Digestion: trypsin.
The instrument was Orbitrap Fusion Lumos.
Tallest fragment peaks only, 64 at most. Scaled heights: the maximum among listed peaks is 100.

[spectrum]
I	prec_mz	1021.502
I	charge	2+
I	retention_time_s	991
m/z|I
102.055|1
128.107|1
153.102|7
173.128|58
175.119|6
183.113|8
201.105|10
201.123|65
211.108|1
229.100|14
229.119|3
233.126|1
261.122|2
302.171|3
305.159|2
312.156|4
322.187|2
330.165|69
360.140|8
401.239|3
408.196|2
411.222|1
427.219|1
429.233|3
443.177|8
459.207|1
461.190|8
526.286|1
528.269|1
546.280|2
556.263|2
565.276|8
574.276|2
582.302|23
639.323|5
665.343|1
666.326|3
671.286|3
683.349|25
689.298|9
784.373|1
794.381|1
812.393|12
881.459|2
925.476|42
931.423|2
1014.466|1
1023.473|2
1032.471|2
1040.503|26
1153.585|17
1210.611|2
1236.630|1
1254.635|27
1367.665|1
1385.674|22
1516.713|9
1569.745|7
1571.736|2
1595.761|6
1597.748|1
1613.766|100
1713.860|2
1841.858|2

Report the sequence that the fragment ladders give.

The precursor ion at m/z 1021.502 carries charge 2+, so its neutral mass is 2040.989 Da.

The y series goes from the C-terminus, and its starting value is water plus a proton (19.018):
y1 175.119: +156.101 = R
y2 322.187: +147.068 = F
y4 582.302: +260.115 = possibly L/I + M(+15.99), or P + Y
y5 683.349: +101.047 = T
y6 812.393: +129.044 = E
y7 925.476: +113.083 = L/I
y8 1040.503: +115.027 = D
y9 1153.585: +113.082 = L/I
y10 1254.635: +101.050 = T
y11 1385.674: +131.039 = M
y12 1516.713: +131.039 = M
y13 1613.766: +97.053 = P
From the final y ion to the full peptide (MH+): 428.23 = an open gap

b fragments, read from the N-terminus, starting with one proton (1.007):
b2 201.123: +200.116 = possibly L/I + S, or T + V
b3 330.165: +129.042 = E
b4 429.233: +99.068 = V
b5 526.286: +97.053 = P

The steps fix <200.116>EVPMMTLDLET<260.115>FR, where a mass stands for residues that they leave open. Leu and Ile weigh the same, so both are written L.

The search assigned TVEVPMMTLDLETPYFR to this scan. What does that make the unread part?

TV weighs 200.116, for the gap of 200.116.
PY weighs 260.116, for the gap of 260.115.
Its calculated mass is 2040.990 Da, and the precursor gives 2040.989.

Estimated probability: 0.99
Peaks accounted for: 175.119 y1, 322.187 y2, 582.302 y4, 683.349 y5, 812.393 y6, 925.476 y7, 1040.503 y8, 1153.585 y9, 1254.635 y10, 1385.674 y11, 1516.713 y12, 1613.766 y13, 201.123 b2, 330.165 b3, 429.233 b4, 526.286 b5, 305.159 y2-NH3, 565.276 y4-NH3, 665.343 y5-H2O, 666.326 y5-NH3, 794.381 y6-H2O, 1023.473 y8-NH3, 1236.630 y10-H2O, 1367.665 y11-H2O, 1595.761 y13-H2O, 183.113 b2-H2O, 312.156 b3-H2O, 411.222 b4-H2O, 173.128 a2, 302.171 a3, 401.239 a4, 201.105 int. PM-CO, 211.108 int. VE-H2O, 229.100 int. PM, 229.119 int. VE, 233.126 int. PY-CO, 261.122 int. PY, 360.140 int. PMM, 459.207 int. VPMM, 461.190 int. PMMT, 574.276 int. PMMTL, 689.298 int. PMMTLD, 102.055 imm E